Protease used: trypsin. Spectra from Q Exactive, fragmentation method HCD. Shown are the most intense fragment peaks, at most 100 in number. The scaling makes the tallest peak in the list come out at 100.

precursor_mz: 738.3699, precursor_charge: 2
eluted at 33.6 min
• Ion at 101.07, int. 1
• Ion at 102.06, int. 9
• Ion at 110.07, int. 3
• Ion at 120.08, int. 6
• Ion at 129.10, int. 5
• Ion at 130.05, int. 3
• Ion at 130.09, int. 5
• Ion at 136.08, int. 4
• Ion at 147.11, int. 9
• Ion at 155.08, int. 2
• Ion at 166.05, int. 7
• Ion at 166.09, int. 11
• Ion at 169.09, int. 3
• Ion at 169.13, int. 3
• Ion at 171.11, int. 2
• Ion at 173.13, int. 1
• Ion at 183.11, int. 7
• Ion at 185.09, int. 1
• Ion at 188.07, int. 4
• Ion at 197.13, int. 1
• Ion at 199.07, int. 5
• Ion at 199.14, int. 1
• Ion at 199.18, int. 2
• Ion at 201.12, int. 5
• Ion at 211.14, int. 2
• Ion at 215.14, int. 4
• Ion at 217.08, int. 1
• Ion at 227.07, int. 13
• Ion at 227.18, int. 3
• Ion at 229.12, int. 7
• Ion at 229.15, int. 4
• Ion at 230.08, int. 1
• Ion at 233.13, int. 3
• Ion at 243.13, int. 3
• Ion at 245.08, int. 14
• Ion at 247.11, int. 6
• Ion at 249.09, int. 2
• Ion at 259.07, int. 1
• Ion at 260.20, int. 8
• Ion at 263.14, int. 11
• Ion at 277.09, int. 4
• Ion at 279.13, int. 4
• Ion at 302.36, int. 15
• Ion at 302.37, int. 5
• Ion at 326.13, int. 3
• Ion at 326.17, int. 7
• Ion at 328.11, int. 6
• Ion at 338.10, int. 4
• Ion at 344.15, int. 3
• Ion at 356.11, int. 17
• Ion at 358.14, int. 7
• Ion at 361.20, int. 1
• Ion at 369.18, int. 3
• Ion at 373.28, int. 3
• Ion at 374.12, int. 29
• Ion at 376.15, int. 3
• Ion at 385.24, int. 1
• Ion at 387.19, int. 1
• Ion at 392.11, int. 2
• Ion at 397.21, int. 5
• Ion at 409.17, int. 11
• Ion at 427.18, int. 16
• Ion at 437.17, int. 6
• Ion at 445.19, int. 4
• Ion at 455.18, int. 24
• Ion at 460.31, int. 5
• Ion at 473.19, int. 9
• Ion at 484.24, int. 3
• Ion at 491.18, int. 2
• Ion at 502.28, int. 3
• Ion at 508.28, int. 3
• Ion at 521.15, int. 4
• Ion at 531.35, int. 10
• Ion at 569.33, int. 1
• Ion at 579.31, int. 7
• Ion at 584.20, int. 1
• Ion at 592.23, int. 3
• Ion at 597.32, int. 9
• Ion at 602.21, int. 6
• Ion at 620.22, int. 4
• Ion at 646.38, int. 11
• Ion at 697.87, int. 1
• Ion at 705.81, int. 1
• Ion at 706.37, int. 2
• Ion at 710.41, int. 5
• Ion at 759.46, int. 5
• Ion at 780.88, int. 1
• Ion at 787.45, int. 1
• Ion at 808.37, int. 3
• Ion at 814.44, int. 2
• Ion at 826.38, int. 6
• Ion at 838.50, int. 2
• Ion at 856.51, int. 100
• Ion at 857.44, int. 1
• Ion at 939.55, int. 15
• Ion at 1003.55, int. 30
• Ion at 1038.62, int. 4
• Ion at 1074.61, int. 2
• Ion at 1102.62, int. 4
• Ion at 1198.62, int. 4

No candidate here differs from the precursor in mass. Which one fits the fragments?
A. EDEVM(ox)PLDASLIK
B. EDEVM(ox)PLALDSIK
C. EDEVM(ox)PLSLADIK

Answer: A
Matched fragment ions of the b and y series: 15 for A, 12 for B and 12 for C.

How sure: 99%
Annotated peaks: 147.11 -> y1, 260.20 -> y2, 373.28 -> y3, 460.31 -> y4, 531.35 -> y5, 646.38 -> y6, 759.46 -> y7, 856.51 -> y8, 1003.55 -> y9, 502.28 -> y9 2+, 1102.62 -> y10, 245.08 -> b2, 374.12 -> b3, 473.19 -> b4, 620.22 -> b5, 129.10 -> y1-H2O, 130.09 -> y1-NH3, 838.50 -> y8-H2O, 939.55 -> y9-CH4SO, 1038.62 -> y10-CH4SO, 227.07 -> b2-H2O, 356.11 -> b3-H2O, 455.18 -> b4-H2O, 602.21 -> b5-H2O, 102.06 -> a1, 217.08 -> a2, 445.19 -> a4, 592.23 -> a5, 706.37 -> p-CH4SO 2+, 173.13 -> int(SL-CO), 183.11 -> int(SL-H2O), 199.18 -> int(LI-CO), 201.12 -> int(SL), 211.14 -> int(PL), 227.18 -> int(LI), 229.12 -> int(EV), 247.11 -> int(VM(ox)), 326.13 -> int(DEV-H2O), 326.17 -> int(PLD), 344.15 -> int(DEV), 358.14 -> int(EVM(ox)-H2O), 376.15 -> int(EVM(ox)), 385.24 -> int(ASLI), 387.19 -> int(LDAS), 397.21 -> int(PLDA), 484.24 -> int(PLDAS), 491.18 -> int(DEVM(ox)), 597.32 -> int(PLDASL)